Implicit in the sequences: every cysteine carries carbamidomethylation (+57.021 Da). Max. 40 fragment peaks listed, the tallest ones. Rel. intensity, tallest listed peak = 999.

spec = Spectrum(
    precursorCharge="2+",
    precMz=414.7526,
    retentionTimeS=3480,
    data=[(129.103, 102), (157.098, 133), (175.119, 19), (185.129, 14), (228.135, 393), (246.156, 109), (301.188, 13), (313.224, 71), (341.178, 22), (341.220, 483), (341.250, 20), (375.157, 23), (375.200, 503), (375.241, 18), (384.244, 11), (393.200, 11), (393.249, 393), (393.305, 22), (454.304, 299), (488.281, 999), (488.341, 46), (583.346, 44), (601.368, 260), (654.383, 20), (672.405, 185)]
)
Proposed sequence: VGALELAR
Confidence: 65%
Lower-ranked matches: VGALLEAR (confidence 30%)
Two adjacent residues could be the other way round.
Marked peaks (best match):
| m/z | ion |
|---|---|
| 129.103 | a2 |
| 157.098 | b2 |
| 175.119 | y1 |
| 185.129 | int AL |
| 228.135 | b3 |
| 246.156 | y2 |
| 301.188 | y5(2+) |
| 313.224 | a4 |
| 341.220 | b4 |
| 488.281 | y4 |
| 583.346 | b6 |
| 601.368 | y5 |
| 654.383 | b7 |
| 672.405 | y6 |

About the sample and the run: Protease for the digest: trypsin. How were the spectra acquired? On LTQ Orbitrap, using CID.